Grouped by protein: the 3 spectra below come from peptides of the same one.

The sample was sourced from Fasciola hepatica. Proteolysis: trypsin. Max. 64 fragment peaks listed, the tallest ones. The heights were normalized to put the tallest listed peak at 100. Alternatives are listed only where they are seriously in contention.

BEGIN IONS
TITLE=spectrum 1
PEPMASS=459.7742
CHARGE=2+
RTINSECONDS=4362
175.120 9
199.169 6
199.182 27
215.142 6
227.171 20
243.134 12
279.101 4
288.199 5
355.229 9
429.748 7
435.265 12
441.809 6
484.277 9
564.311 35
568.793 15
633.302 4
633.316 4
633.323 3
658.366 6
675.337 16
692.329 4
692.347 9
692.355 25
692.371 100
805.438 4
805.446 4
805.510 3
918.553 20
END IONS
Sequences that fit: {"LIQEFIR": "confident, 99%"}
Peak assignments:
- y(1), 175.120
- y(2), 288.199
- y(3), 435.265
- y(4), 564.311
- y(5), 692.371
- y(6), 805.446
- b(2), 227.171
- b(3), 355.229
- b(4), 484.277
- y(5)-NH3, 675.337
- a(2), 199.182

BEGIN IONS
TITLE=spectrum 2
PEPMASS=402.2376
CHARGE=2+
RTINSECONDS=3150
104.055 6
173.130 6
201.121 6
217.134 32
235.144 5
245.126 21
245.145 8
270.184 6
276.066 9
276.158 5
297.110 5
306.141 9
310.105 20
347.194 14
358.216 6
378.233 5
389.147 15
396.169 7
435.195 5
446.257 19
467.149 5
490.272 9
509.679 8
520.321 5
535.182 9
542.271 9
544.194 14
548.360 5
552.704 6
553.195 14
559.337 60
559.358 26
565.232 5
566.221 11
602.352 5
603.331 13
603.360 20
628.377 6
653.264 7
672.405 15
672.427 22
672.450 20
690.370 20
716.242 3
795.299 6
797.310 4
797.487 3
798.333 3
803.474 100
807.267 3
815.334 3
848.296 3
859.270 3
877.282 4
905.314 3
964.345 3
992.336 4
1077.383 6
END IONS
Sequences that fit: {"MLLVAEK": "confident, 98%"}
Peak assignments:
- y(2), 276.158
- y(3), 347.194
- y(4), 446.257
- y(5), 559.337
- y(6), 672.427
- b(3), 358.216
- a(2), 217.134
- parent, 803.474
- imm(M), 104.055

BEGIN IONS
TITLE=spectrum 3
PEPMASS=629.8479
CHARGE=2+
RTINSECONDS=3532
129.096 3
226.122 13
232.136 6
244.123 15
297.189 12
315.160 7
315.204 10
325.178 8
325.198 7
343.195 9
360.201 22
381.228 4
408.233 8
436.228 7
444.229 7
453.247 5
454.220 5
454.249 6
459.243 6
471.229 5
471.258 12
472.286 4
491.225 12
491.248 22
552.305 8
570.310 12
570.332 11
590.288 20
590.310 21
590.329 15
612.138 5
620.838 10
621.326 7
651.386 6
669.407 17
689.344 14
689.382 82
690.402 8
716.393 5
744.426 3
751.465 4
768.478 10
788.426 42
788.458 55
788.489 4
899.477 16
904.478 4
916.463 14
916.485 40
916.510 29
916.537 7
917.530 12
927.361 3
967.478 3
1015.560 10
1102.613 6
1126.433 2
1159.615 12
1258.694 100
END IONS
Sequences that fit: {"VGSVQVVVMQGR": "confident, 99%"}
Peak assignments:
- y(2), 232.136
- y(3), 360.201
- y(4), 491.248
- y(5), 590.310
- y(6), 689.382
- y(7), 788.458
- y(8), 916.510
- y(9), 1015.560
- y(10), 1102.613
- y(11), 1159.615
- b(4), 343.195
- b(5), 471.258
- b(6), 570.332
- b(7), 669.407
- b(8), 768.478
- y(8)-NH3, 899.477
- b(3)-H2O, 226.122
- b(5)-H2O, 453.247
- b(6)-H2O, 552.305
- b(7)-H2O, 651.386
- a(4), 315.204
- parent-H2O^2, 620.838
- parent-NH3^2, 621.326
- parent, 1258.694

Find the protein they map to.
Purine nucleoside phosphorylase (D915_002557, A0A4E0RD11).

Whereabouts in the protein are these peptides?
VGSVQVVVMQGR (77-88), MLLVAEK (178-184), LIQEFIR (278-284).

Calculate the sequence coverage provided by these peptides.
The covered part amounts to 26 of 286 residues (9%).